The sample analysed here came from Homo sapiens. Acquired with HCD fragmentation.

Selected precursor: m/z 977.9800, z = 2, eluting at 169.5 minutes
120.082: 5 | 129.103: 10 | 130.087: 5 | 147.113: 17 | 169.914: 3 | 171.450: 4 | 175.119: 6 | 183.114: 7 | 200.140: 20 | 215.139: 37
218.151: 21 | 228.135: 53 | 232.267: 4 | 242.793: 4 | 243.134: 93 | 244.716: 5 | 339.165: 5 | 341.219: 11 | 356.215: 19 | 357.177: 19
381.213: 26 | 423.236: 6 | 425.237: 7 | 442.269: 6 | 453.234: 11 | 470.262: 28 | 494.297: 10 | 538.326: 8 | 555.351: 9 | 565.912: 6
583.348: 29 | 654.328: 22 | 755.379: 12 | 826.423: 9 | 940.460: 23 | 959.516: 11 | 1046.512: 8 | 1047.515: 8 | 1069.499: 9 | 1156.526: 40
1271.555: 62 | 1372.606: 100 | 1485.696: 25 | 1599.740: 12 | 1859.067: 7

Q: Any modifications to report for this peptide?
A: Yes, this peptide carries carbamidomethylation on C13.

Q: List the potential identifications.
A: LELNLTDSENATC[Carbamidomethyl]LYAK (confidence 99%)

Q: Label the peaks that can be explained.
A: [(129.103, "y1-H2O"), (130.087, "y1-NH3"), (147.113, "y1"), (200.140, "y2-H2O"), (215.139, "a2"), (218.151, "y2"), (228.135, "internal-LN"), (243.134, "b2"), (339.165, "internal-ELN-H2O"), (341.219, "internal-LNL"), (356.215, "b3"), (357.177, "internal-ELN"), (381.213, "y3"), (442.269, "a4"), (453.234, "b4-NH3"), (470.262, "b4"), (494.297, "y4"), (555.351, "a5"), (583.348, "b5"), (654.328, "y5"), (755.379, "y6"), (826.423, "y7"), (940.460, "y8"), (1069.499, "y9"), (1156.526, "y10"), (1271.555, "y11"), (1372.606, "y12"), (1485.696, "y13"), (1599.740, "y14")]

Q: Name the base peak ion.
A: m/z 1372.606 is due to y12, that is, the last 12 residues (TDSENATCLYAK), charge 1+.